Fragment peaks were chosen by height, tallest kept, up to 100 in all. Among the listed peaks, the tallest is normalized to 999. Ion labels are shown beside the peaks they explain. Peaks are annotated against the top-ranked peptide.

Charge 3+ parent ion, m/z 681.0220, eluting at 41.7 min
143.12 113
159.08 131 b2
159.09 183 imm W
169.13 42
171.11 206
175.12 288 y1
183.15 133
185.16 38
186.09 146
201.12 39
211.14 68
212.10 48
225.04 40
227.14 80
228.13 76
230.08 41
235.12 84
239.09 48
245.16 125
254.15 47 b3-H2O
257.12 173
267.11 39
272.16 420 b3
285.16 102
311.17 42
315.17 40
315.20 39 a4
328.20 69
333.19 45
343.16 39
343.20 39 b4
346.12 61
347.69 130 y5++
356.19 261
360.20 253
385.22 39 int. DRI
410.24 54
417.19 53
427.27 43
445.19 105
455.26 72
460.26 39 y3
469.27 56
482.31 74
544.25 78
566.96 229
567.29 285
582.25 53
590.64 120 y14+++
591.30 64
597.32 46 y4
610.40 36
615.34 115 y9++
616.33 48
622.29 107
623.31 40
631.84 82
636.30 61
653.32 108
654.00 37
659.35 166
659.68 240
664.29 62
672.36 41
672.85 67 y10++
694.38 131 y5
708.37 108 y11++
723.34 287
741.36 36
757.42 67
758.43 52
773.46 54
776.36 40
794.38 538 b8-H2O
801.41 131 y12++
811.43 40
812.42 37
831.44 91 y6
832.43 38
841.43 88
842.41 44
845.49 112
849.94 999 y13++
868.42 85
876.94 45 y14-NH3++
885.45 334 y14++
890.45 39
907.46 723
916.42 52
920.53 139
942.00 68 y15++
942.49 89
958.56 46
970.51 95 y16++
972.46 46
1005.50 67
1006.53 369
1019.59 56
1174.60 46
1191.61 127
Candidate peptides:
#1 TGLAPWADRIEHPHWVR 0.99
Calculated mass: 2040.0442 Da; Bond coverage: 13 of 16; Protein's organism: Frankia alni; Order not fixed by the main ion series: R9-E11, W15-V16

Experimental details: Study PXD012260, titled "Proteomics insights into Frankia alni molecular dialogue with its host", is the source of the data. This sample is of Frankia alni ACN14a origin. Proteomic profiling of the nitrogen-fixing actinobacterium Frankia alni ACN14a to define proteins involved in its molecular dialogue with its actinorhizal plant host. Sample details: strain: ACN14a. Cleaved with trypsin. Spectra were acquired on Q Exactive.